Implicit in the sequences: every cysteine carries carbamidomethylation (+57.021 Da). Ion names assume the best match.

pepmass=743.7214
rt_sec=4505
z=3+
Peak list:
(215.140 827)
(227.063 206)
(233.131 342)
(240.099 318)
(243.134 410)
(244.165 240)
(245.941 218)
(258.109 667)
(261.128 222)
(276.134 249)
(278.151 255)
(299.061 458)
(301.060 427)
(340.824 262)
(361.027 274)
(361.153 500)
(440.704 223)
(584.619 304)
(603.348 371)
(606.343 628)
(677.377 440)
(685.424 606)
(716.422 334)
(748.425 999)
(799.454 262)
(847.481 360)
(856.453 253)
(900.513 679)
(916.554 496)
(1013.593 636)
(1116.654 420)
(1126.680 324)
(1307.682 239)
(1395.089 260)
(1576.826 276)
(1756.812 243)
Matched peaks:
606.343: y5
677.377: y6
748.425: y7
847.481: y8
856.453: y16++
243.134: b2
215.140: a2
Top hit: ELFQTPGHTEELVAAGK[Lactyl]TTK
P(correct): 0.35
Neutral mass: 2228.142 Da

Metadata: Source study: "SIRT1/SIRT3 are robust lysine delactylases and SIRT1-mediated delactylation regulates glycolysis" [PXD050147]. The origin of the sample is Homo sapiens. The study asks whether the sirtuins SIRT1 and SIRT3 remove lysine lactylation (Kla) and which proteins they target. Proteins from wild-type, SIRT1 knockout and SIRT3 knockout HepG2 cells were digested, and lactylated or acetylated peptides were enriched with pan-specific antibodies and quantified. HepG2 cell lysates were digested in solution with trypsin. Peptides were enriched with pan anti-Kla or pan anti-Kac antibody beads in NETN buffer, eluted with 0.1% TFA, and analysed label-free on a Q Exactive HF. Enzyme: trypsin. Tandem mass spectra were obtained on Q Exactive HF by means of HCD fragmentation.